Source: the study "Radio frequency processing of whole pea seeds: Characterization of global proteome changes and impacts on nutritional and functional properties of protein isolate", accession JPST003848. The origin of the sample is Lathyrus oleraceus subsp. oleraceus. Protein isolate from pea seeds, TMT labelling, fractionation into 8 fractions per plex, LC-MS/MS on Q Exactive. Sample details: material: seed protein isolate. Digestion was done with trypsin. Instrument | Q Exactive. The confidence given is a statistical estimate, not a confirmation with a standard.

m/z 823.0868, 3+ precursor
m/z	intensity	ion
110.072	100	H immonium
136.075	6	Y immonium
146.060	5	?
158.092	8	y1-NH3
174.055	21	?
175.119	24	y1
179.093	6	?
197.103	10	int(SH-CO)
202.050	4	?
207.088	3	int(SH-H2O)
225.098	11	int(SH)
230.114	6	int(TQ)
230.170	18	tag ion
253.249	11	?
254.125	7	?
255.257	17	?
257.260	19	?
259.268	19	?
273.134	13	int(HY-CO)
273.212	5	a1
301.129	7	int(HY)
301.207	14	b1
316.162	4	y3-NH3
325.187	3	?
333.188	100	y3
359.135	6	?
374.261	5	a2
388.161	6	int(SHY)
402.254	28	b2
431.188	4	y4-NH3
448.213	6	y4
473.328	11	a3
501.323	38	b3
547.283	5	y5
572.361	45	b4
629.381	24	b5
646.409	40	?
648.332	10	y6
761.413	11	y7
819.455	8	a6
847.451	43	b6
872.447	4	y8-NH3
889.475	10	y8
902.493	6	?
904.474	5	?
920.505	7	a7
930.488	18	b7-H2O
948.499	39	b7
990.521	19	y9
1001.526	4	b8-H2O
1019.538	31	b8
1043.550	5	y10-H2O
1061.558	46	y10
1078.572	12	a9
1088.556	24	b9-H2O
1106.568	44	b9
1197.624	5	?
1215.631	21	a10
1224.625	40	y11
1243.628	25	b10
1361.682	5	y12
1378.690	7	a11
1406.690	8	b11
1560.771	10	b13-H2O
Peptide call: [TMT6plex]-ATVAGW[Dioxidation]TASHYATQLTVDGTR
How sure: 90%
Modifications: a TMT 6/10/11-plex tag on the N-terminus and dioxidation on W6
Matched intensity: 84%
Bonds covered: 19 of 20
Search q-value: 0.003
Order not fixed by the main ion series: G19-T20